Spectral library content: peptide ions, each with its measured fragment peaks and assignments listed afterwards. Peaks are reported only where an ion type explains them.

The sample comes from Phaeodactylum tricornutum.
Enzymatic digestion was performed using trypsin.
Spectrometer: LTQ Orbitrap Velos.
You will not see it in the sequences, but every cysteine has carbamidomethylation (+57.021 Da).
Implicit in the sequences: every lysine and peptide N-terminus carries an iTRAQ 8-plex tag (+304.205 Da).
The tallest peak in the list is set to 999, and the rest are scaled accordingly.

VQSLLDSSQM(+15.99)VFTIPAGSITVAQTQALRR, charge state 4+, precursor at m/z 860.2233
mz[404.276]=108 (b1)
mz[532.336]=67 (b2)
mz[619.368]=57 (b3)
mz[732.450]=108 (b4)
mz[776.436]=34 (y15-NH3 2+)
mz[784.946]=999 (y15 2+)
mz[841.490]=153 (y16 2+)
mz[844.227]=52 (precursor-CH4SO 4+)
mz[844.476]=69 (precursor-CH4SO 4+ isotope)
mz[844.724]=138 (precursor-CH4SO 4+ 2nd isotope)
mz[845.534]=155 (b5)
mz[892.011]=387 (y17 2+)
mz[956.542]=41 (y18-H2O 2+)
mz[957.041]=61 (y18-NH3 2+)
mz[960.563]=166 (b6)
mz[965.546]=739 (y18 2+)
mz[1006.076]=34 (y19-H2O 2+)
mz[1015.082]=285 (y19 2+)
mz[1047.600]=87 (b7)
mz[1088.599]=129 (y20 2+)
mz[1116.610]=49 (b8-H2O)
mz[1134.614]=51 (b8)
mz[1152.628]=35 (y21 2+)
mz[1244.657]=40 (b9-H2O)
mz[1262.686]=69 (b9)
mz[1409.706]=41 (b10)
Chance of being right: 0.99

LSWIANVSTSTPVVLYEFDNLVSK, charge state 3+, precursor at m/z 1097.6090
mz[169.133]=232 (int PV-CO)
mz[197.128]=519 (int PV)
mz[293.114]=158 (int YE)
mz[296.195]=315 (int PVV)
mz[409.279]=155 (int PVVL)
mz[418.297]=232 (b1)
mz[451.311]=373 (y1)
mz[505.327]=124 (b2)
mz[538.347]=999 (y2)
mz[637.415]=777 (y3)
mz[691.404]=300 (b3)
mz[804.492]=376 (b4)
mz[864.543]=342 (y5)
mz[875.534]=364 (b5)
mz[979.563]=305 (y6)
mz[989.567]=580 (b6)
mz[1088.635]=658 (b7)
mz[1126.644]=380 (y7)
mz[1175.679]=196 (b8)
mz[1255.681]=420 (y8)
mz[1276.705]=137 (b9)
mz[1345.722]=200 (b10-H2O)
mz[1363.759]=198 (b10)
mz[1418.749]=405 (y9)
mz[1446.790]=431 (b11-H2O)
mz[1464.787]=557 (b11)
Chance of being right: 0.99

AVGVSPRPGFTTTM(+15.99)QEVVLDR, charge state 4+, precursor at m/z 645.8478
mz[175.119]=378 (y1)
mz[305.211]=233 (whole tag)
mz[376.247]=208 (b1)
mz[403.230]=417 (y3)
mz[502.299]=767 (y4)
mz[532.336]=352 (b3)
mz[601.367]=999 (y5)
mz[636.866]=240 (b10 2+)
mz[637.367]=260 (b10 2+ isotope)
mz[687.396]=270 (b11 2+)
mz[728.911]=256 (b12-H2O 2+)
mz[730.408]=615 (y6)
mz[737.918]=540 (b12 2+)
mz[779.433]=427 (b13-H2O 2+)
mz[788.442]=608 (b13 2+)
mz[841.446]=204 (y7-NH3)
mz[858.469]=774 (y7)
mz[861.958]=436 (b14 2+)
mz[862.460]=519 (b14 2+ isotope)
mz[1005.499]=197 (y8)
Chance of being right: 0.99

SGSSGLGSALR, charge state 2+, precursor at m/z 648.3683
mz[175.119]=999 (y1)
mz[271.177]=209 (y2-NH3)
mz[392.242]=275 (b1)
mz[503.294]=222 (y5)
mz[639.362]=160 (precursor-H2O 2+)
mz[673.396]=186 (y7)
mz[680.348]=329 (b5)
mz[760.430]=179 (y8)
mz[850.457]=138 (b7)
mz[904.483]=464 (y10)
Chance of being right: 0.99